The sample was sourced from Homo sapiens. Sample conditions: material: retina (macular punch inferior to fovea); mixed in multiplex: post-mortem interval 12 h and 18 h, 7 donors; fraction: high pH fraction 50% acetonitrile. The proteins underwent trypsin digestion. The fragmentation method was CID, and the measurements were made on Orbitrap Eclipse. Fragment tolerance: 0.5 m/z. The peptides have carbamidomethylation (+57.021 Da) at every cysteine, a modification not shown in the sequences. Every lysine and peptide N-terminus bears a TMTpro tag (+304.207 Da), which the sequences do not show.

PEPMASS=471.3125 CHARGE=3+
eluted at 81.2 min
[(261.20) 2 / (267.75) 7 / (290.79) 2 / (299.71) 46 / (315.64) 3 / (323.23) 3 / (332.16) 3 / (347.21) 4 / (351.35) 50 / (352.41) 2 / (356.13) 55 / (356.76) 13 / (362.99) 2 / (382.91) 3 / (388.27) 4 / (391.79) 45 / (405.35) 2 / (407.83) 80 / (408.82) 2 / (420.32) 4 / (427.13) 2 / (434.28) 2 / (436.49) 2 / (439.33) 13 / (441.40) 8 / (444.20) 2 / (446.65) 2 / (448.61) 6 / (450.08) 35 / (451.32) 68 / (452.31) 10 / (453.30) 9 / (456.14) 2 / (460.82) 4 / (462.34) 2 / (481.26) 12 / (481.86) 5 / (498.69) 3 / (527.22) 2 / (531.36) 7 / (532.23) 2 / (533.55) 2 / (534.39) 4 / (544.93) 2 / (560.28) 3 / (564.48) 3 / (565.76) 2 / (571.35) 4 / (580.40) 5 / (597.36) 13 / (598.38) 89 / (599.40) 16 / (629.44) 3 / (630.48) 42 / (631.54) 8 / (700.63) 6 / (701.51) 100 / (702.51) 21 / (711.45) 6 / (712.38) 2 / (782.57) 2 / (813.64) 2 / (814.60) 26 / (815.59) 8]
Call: LIVALM(+15.99)K (prob. 0.99)
Modifications: oxidation on M6 | Mass error: +1.9 ppm | Cleavages seen: 5 of 6 | Precursor neutral mass: 1410.916 Da | Order not fixed by the main ion series: L1-I2
Assigned peaks: b4 (701.51), y2 (598.38), b5++ (407.83), y1 (451.32), b4++ (351.35), y2++ (299.71), y4++ (391.79), b3 (630.48), b5 (814.60), b4 isotope (702.51), y2 isotope (599.40), b6++ (481.26), y1 isotope (452.31), y5++ (441.40), b5 isotope (815.59), b3 isotope (631.54), b2 (531.36), y3 (711.45), y2-H2O (580.40), b2 isotope (532.23), y3 isotope (712.38)